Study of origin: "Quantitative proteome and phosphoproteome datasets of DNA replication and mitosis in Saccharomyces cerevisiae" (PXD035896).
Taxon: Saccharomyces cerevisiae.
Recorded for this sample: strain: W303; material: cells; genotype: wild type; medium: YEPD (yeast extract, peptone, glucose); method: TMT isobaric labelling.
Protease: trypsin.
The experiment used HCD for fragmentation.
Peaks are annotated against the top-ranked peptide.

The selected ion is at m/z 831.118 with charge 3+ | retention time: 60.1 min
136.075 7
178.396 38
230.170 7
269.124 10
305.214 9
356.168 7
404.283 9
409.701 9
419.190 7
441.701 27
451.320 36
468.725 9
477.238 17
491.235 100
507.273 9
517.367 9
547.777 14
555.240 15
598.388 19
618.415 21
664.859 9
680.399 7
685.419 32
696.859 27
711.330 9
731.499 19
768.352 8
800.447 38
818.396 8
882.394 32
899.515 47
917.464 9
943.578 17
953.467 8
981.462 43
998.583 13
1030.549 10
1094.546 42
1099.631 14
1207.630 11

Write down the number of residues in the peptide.
18 residues in total.

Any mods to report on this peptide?
Modified: yes (a TMTpro tag on the N-terminus, oxidation on M4 and a TMTpro tag on K18).

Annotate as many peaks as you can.
y1 +K(tmtpro) 451.320
y2 +F 598.388
y3 +S 685.419
y4 +D 800.447
y5 +V 899.515
y6 +V 998.583
y7 +T 1099.631
b2 +(tmtpro)-SD 507.273
b4 +GM(ox) 711.330
b5 +G 768.352
b6 +N 882.394
b7 +V 981.462
b8 +L 1094.546
b9 +L 1207.630
b6-CH4SO 818.396
b7-CH4SO 917.464
b8-CH4SO 1030.549
a7 953.467
whole tag 305.214

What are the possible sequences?
(tmtpro)-SDGM(ox)GNVLLNATVVDSFK(tmtpro) (almost certain)

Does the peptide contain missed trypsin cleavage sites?
Zero missed sites.

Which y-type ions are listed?
y1, y2, y3, y4, y5, y6 and y7.